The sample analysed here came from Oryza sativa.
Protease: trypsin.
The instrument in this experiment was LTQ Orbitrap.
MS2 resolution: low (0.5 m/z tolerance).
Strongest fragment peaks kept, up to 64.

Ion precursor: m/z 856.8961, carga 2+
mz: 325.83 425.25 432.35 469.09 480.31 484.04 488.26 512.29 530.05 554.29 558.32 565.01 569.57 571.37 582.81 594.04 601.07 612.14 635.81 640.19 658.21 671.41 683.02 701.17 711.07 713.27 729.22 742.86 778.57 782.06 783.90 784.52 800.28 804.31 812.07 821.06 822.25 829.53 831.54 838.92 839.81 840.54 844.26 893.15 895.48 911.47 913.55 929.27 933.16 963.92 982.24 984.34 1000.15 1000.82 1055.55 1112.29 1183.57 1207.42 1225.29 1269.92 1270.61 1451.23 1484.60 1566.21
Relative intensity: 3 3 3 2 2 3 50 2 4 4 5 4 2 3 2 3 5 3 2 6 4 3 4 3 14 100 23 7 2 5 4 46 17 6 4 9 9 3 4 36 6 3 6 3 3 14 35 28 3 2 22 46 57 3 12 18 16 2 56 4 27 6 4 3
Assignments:
b4-H2O 425.25
y4 488.26
b5-H2O 512.29
b5 530.05
b6 601.07
y13^2 635.81
b7-H2O 640.19
b7 658.21
b8-H2O 711.07
y6 713.27
b8 729.22
y15^2 742.86
y7 784.52
b9 800.28
b10-H2O 911.47
y8 913.55
b10 929.27
b11-H2O 982.24
y9 984.34
b11 1000.15
y10 1055.55
y11 1112.29
y12 1183.57
b13-H2O 1207.42
b13 1225.29
y13 1270.61
y15 1484.60
Proposed peptides:
1) EVDVSAGAAEAPQPEDK: very high, 99%
Formula: C71H113N19O30
Error: -7.3 ppm
Explained intensity: 78%
Bond coverage: 10 of 16
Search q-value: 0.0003
Measured neutral mass: 1711.778 Da
Residues whose order the peaks leave open: E1-V2, D3-V4, P12-Q13, P14-K17